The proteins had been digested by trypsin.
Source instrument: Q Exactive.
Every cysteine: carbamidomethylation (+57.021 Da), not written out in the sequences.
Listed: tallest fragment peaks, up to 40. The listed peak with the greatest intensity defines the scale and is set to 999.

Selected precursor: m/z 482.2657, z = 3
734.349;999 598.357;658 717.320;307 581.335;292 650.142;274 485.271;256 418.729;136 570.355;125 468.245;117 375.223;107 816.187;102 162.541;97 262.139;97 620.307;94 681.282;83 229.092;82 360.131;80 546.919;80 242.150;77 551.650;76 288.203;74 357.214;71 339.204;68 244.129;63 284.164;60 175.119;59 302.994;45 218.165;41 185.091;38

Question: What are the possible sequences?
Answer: DKIQLINNMLDK [99%]

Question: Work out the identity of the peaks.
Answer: 229.09: internal-NN | 242.15: internal-IQ | 244.13: b2 | 262.14: y2 | 339.20: b3-H2O | 357.21: b3 | 360.13: internal-NNM | 375.22: y3 | 468.25: b4-NH3 | 485.27: b4 | 581.34: b5-NH3 | 598.36: b5 | 620.31: y5 | 717.32: y6-NH3 | 734.35: y6

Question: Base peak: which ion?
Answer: m/z 734.349, ion y6, the last 6 residues (NNMLDK), charge 1+.

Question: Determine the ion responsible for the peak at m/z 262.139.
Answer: m/z 262.139, ion y2, the last 2 residues (DK), charge 1+.

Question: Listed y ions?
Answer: y2, y3, y5 and y6.

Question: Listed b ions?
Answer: b2, b3, b4 and b5.